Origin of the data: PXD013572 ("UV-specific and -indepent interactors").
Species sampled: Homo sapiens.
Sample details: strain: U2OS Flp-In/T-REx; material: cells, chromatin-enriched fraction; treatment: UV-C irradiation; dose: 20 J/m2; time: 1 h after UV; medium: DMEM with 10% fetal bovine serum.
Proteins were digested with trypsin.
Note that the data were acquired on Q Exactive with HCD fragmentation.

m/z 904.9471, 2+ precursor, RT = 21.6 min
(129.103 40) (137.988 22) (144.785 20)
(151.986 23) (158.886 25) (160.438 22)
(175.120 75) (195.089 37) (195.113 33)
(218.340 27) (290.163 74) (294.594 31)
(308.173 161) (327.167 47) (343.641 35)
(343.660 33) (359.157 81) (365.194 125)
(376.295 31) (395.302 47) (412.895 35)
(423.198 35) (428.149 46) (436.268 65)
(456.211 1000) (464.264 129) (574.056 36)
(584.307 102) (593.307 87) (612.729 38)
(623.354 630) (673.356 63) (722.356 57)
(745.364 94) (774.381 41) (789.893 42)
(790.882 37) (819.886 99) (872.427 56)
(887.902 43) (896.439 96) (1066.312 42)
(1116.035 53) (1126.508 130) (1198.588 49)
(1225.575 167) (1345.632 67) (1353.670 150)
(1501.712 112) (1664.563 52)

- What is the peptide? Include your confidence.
  #1 AVHGVEETSSEVKPPNE: 0.99

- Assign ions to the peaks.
  359.16 y3, 456.21 y4, 584.31 y5, 1501.71 y14, 819.89 y15²⁺, 308.17 b3, 365.19 b4, 464.26 b5, 593.31 b6, 722.36 b7, 1126.51 b11, 1225.58 b12, 1353.67 b13, 290.16 b3-H2O, 436.27 a5, 195.09 HG internal, 195.11 PP internal, 423.20 HGVE internal